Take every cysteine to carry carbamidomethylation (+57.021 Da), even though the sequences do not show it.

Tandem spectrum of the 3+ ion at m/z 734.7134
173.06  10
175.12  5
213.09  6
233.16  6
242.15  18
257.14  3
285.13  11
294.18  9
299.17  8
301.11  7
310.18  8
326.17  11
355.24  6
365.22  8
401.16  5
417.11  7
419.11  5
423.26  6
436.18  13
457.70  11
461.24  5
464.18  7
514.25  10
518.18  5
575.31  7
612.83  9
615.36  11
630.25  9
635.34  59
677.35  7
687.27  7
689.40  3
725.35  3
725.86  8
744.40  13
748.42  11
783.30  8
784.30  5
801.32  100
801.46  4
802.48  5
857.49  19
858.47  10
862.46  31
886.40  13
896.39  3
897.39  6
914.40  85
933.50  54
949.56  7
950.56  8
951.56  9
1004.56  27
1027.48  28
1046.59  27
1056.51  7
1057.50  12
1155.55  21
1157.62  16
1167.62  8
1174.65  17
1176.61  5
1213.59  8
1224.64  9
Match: HFTEDGNILQLANLPDLYK at M+1 (prob. 90%)
Formula: C100H153N25O31 | Explained intensity: 68% | Backbone bonds with an ion: 13 of 18 | Source protein: DNA mismatch repair protein Mlh1 (MLH1, P40692) | Protein positions: 733-751 | Stretches of unproven order: H1-F2, T3-D5, P15-D16, Y18-K19
Matched peaks:
int(DG) 173.06
int(PD) 213.09
int(LQ) 242.15
a(2) 257.14
b(2) 285.13
int(LAN) 299.17
y(2) 310.18
int(LPD) 326.17
int(ILQ) 355.24
b(7)++ 401.16
y(3) 423.26
b(8)++ 457.70
b(9)++ 514.25
b(5) 630.25
y(5) 635.34
b(6) 687.27
y(6) 748.42
b(7)-H2O 783.30
b(7)-NH3 784.30
b(7) 801.32
y(7) 862.46
a(8) 886.40
b(8)-H2O 896.39
b(8) 914.40
y(8) 933.50
b(9) 1027.48
y(9) 1046.59
b(10) 1155.55
y(10)-NH3 1157.62
y(10) 1174.65

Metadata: In terms of species, the sample is from Homo sapiens. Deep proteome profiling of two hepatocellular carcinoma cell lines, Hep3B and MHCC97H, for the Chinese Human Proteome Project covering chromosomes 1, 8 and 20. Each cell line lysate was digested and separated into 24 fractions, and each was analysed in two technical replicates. The sample: run type: fraction series; strain: Hep3B; material: cells; health: hepatocellular carcinoma; method: Q Exactive, data-dependent LC-MS/MS; fraction: fraction 12. Fragmented using HCD.